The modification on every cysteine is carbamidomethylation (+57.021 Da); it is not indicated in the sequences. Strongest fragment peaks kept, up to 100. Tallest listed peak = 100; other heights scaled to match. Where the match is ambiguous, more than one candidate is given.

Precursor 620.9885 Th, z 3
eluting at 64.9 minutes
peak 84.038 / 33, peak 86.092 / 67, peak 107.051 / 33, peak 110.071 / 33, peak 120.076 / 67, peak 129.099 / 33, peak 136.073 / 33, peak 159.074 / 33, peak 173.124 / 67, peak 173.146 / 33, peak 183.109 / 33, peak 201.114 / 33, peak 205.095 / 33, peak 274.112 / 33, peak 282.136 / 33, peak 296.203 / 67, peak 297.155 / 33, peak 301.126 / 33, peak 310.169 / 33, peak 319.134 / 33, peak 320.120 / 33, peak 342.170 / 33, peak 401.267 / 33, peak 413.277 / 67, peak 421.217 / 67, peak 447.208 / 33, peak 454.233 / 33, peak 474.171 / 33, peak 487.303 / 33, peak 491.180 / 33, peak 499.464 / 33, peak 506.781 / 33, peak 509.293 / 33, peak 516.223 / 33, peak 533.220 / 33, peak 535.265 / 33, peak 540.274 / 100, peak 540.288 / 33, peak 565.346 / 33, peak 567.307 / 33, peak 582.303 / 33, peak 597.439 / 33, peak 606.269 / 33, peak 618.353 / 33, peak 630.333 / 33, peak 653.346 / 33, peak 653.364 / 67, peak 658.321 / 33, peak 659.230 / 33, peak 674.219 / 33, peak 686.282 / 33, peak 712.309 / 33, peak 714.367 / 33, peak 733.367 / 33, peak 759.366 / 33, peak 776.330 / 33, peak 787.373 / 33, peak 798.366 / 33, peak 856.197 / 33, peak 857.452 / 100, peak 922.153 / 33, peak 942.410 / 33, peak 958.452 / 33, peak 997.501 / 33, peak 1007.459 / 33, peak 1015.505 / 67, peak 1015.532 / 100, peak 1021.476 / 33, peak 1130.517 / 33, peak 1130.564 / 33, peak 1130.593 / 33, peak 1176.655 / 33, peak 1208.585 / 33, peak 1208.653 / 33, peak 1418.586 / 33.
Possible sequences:
1) ISLVGNFDGTGFLTEYK (confidence 90%)
Calculated monoisotopic mass: 1859.9305 Da
Precursor error: +7.1 ppm
Bonds covered: 6 of 16
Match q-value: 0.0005
Observed mass: 1859.944 Da
Residues whose order the peaks leave open: I1-V4, G5-F7, G9-T10, G11-F12, T14-K17
Marked peaks:
ion	m/z
immonium Y	136.073
b3-H2O	296.203
FDG internal	320.120
b4	413.277
y4	540.274
b6-NH3	567.307
y5	653.346
y7	857.452
y9-H2O	997.501
y9	1015.505
y10	1130.517
b12	1208.585

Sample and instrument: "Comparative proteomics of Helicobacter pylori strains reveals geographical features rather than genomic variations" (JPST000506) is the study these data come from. Protein digestion was performed with trypsin.